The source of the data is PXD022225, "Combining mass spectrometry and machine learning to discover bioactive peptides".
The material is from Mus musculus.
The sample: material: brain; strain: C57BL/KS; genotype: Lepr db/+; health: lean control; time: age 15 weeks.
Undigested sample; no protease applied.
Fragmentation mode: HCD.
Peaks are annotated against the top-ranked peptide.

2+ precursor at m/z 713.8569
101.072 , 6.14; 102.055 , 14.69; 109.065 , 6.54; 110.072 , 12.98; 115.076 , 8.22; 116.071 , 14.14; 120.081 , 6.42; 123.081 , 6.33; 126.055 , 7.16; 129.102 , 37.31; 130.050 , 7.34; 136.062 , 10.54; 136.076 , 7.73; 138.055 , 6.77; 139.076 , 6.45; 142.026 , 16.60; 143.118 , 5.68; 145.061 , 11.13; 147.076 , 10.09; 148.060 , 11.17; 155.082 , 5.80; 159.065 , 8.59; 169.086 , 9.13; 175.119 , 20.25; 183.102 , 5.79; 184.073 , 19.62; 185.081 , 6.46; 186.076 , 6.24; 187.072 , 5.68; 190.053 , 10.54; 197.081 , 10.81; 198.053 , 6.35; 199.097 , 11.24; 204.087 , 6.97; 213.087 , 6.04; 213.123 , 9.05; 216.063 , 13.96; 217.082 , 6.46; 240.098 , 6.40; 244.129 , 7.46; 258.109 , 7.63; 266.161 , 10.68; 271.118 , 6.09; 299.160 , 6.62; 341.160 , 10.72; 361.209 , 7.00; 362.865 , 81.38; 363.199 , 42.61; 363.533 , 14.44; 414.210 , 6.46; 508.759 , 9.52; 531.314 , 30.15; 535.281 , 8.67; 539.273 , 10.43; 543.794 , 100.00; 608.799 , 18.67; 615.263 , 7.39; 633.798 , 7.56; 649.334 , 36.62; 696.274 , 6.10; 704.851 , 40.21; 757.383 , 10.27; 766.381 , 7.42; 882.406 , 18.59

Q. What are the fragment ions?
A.
101.072: Q immonium
102.055: a1
175.119: y1
240.098: b2-H2O
258.109: b2
414.210: b3
649.334: y10++
704.851: precursor-H2O++
757.383: y6
882.406: b7

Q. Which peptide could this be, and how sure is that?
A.
1. EQRQQPDEQLR (prob. 0.98)

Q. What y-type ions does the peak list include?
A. y1, y6 and y10.

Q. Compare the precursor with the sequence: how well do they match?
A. The m/z calculates to 713.8553, so the error is +2.2 ppm.

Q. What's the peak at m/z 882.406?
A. At m/z 882.406: b7, corresponding to the first 7 residues (EQRQQPD), charge 1+.